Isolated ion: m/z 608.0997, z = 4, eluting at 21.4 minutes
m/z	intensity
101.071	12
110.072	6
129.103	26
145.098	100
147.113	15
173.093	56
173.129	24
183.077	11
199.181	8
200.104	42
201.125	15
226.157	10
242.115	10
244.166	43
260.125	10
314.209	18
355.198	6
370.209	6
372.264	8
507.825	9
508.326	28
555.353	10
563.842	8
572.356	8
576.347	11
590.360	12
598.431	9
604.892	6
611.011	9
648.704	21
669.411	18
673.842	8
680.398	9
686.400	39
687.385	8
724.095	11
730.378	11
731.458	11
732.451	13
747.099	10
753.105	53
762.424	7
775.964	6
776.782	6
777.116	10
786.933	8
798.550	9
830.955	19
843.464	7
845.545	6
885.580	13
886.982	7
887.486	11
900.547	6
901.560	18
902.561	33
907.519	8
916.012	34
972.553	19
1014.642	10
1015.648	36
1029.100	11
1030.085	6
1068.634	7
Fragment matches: y1 +K (147.113); y2 +P (244.166); y3 +K (372.264); y5 +II (598.431); y7 +SI (798.550); y8 +S (885.580); y10(2+) +EH (576.347); y13(2+) +KED (762.424); y14(2+) +H (830.955); y16(2+) +GI (916.012); y16(3+) (611.011); y17(2+) +I (972.553); y17(3+) (648.704); y18(2+) +L (1029.100); y18(3+) (686.400); y19(3+) +I (724.095); y20(3+) +S (753.105); y21(3+) +A (776.782); b2 +TA (173.093); b3 +S (260.125); y1-H2O (129.103); y2-H2O (226.157); b3-H2O (242.115); b4-H2O (355.198); a2 (145.098); int(SI-CO) (173.129); int(SI) (201.125); int(SIL) (314.209); H immonium (110.072); y21(3+) isotope (777.116)
Peptide candidates:
1. TASILIGIHKEDEHSSIIIKPK | fairly confident
PTMs: none | Calculated monoisotopic mass: 2428.3690 Da | Error: +0.3 ppm | Matched intensity: 60% | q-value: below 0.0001 | Organism: Methanococcus maripaludis | Observed mass: 2428.370 Da

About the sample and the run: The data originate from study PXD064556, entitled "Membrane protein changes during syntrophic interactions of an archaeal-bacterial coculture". Organisms in this study: Nitratidesulfovibrio vulgaris str. Hildenborough and Methanococcus maripaludis S2. Enzymatic digestion was performed using trypsin. MS2 spectra: HCD, acquired on Orbitrap Exploris 480.